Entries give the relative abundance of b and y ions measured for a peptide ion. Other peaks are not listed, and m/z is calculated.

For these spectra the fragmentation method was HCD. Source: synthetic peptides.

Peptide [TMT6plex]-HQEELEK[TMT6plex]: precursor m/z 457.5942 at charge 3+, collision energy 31
184.118 | 20 b1^2
248.147 | 370 b2^2
312.669 | 739 b3^2
367.229 | 599 b1
376.276 | 689 y1
377.190 | 999 b4^2
433.732 | 110 b5^2
495.288 | 200 b2
505.318 | 999 y2
618.402 | 529 y3
624.330 | 170 b3
747.445 | 270 y4
753.373 | 360 b4
876.488 | 70 y5

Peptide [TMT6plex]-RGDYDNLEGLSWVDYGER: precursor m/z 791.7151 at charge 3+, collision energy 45
175.119 | 490 y1
181.095 | 10 y3^2
193.639 | 30 b1^2
222.150 | 20 b2^2
279.664 | 639 b3^2
304.162 | 30 y2
361.183 | 100 y3
386.271 | 100 b1
418.709 | 999 b5^2
443.293 | 40 b2
475.730 | 400 b6^2
506.230 | 30 y8^2
524.246 | 839 y4
532.272 | 50 b7^2
558.320 | 230 b3
596.793 | 70 b8^2
625.304 | 80 b9^2
639.273 | 130 y5
721.383 | 70 b4
818.402 | 40 b12^2
836.410 | 320 b5
908.413 | 20 y15^2
924.421 | 50 y7
950.453 | 250 b6
1011.453 | 90 y8
1063.537 | 20 b7
1124.537 | 10 y9
1181.559 | 40 y10
1192.580 | 30 b8
1249.601 | 30 b9
1310.601 | 10 y11

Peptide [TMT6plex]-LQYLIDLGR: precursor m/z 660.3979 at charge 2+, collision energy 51
175.119 | 999 y1
232.140 | 180 y2
343.254 | 609 b1
345.224 | 939 y3
460.251 | 60 y4
471.313 | 999 b2
573.336 | 30 y5
634.376 | 450 b3
686.420 | 30 y6
747.460 | 110 b4
849.483 | 20 y7
975.571 | 30 b6

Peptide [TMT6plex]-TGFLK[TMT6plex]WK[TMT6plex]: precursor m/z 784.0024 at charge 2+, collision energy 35
331.218 | 460 b1
376.276 | 769 y1
388.239 | 270 b2
503.328 | 180 b5^2
516.852 | 250 y4^2
535.308 | 509 b3
562.355 | 999 y2
618.897 | 400 y6^2
648.392 | 430 b4
919.613 | 460 y3
1005.650 | 729 b5
1032.697 | 220 y4
1179.765 | 180 y5
1191.729 | 240 b6
1236.787 | 440 y6